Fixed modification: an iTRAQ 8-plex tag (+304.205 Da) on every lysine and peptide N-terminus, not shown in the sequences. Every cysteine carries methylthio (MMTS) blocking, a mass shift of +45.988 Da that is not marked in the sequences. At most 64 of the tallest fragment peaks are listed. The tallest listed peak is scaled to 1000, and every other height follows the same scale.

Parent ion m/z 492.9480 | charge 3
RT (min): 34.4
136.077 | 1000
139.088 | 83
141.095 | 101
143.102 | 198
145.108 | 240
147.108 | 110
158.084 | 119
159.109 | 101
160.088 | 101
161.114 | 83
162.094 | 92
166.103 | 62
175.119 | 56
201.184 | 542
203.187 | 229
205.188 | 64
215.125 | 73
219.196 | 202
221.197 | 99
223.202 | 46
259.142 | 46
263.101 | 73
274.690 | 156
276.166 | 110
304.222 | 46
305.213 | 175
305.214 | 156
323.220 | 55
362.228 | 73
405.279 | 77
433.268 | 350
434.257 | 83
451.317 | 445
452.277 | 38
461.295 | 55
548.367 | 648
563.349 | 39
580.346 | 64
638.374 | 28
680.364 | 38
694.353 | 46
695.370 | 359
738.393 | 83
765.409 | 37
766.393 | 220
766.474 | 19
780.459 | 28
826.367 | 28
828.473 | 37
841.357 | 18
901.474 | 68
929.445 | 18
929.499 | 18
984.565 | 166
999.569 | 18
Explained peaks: 136.077: imm(Y); 263.101: int FD; 274.690: y(2)++; 305.213: tag ion; 405.279: a(1); 433.268: b(1); 451.317: y(1); 548.367: y(2); 580.346: b(2); 695.370: b(3); 766.393: b(4)
Call: QFDAYPK (99%)
Modifications: only the fixed ones
Elemental formula: C55[13C]14H105N15[15N]2O18
Explained intensity: 47%
Cleavages seen: 6 of 6
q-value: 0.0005
Species: Homo sapiens
Neutral mass: 1475.822 Da
Order not fixed by the main ion series: none

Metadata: Origin (species): Homo sapiens. The study examines how the proteome of the human lung adenocarcinoma cell line Calu-3 changes on SARS-CoV-2 infection. Infection was done with and without calpeptin, a cysteine protease inhibitor that acts on the viral protease Mpro and on host cathepsin L and calpain. Each sample was fractionated, apparently by cation exchange, and the fractions were analysed by LC-MS/MS. Experimental condition: strain: Calu-3; material: cells. Digestion of the proteins employed trypsin. Tandem mass spectra were obtained on TripleTOF 5600.